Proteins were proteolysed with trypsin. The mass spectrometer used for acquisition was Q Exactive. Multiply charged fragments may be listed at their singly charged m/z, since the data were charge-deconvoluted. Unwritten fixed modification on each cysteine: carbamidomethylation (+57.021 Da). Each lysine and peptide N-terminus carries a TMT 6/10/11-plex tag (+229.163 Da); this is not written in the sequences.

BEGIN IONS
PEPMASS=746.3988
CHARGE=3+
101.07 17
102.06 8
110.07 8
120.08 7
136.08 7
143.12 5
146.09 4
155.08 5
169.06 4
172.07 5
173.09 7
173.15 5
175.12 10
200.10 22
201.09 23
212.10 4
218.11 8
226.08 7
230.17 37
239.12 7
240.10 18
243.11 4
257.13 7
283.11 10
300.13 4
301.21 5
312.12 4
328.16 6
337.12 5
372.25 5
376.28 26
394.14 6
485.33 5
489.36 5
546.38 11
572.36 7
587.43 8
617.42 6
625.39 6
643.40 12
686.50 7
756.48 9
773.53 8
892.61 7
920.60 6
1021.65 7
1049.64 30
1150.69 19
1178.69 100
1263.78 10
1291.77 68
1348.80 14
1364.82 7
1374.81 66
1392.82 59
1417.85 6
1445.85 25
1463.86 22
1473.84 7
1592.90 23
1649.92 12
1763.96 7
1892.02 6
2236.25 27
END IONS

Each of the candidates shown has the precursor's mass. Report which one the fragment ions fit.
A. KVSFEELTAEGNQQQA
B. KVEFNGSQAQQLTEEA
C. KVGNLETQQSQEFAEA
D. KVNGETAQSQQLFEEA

A, that is, KVSFEELTAEGNQQQA. The b and y ion matches total 14 for A, 2 for B, 2 for C and 2 for D.

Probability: 99%
Fragment annotation: y2 +QA = 218.11 | b1 +K = 587.43 | b2 +V = 686.50 | b3 +S = 773.53 | b4 +F = 920.60 | b5 +E = 1049.64 | b6 +E = 1178.69 | b7 +L = 1291.77 | b8 +T = 1392.82 | b9 +A = 1463.86 | b10 +E = 1592.90 | b11 +G = 1649.92 | b12 +N = 1763.96 | b13 +Q = 1892.02 | y2-H2O = 200.10 | y2-NH3 = 201.09 | y3-H2O = 328.16 | b8-H2O = 1374.81 | b9-H2O = 1445.85 | a4 = 892.61 | a5 = 1021.65 | a6 = 1150.69 | a7 = 1263.78 | a8 = 1364.82 | int. TA-H2O = 155.08 | int. GN = 172.07 | int. TA = 173.09 | int. NQ = 243.11 | int. QQ = 257.13 | int. GNQ = 300.13 | Q immonium = 101.07 | E immonium = 102.06 | F immonium = 120.08 | intact tag = 230.17